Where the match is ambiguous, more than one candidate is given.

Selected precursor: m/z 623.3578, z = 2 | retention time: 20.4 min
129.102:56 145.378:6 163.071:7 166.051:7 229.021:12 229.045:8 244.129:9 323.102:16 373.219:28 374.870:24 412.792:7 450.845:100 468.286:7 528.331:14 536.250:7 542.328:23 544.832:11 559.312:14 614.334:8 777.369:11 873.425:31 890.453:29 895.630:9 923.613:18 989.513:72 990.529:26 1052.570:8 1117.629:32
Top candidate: KKVIRNIAC(+57.02)SG, 0.99
Modified residues: carbamidomethylation on C9
Molecular formula: C52H96N18O15S
Bonds covered: 6 of 10
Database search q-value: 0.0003
Source protein: Glycogen phosphorylase, brain form (PYGB, P11216)
Residues: 800-810
Labelled peaks:
163.071 → y2 +SG
323.102 → y3 +C(+57.02)
777.369 → y7
890.453 → y8 +I
989.513 → y9 +V
559.312 → y10²⁺ +K
923.613 → b8
542.328 → b9²⁺ +C(+57.02)
873.425 → y8-NH3

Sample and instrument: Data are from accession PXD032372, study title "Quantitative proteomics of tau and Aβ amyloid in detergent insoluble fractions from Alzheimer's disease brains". The sample is from Homo sapiens. The sample: material: frontal cortex; clinical group: Alzheimer's disease. enzyme=Lys-N. Measured on Orbitrap Eclipse (HCD).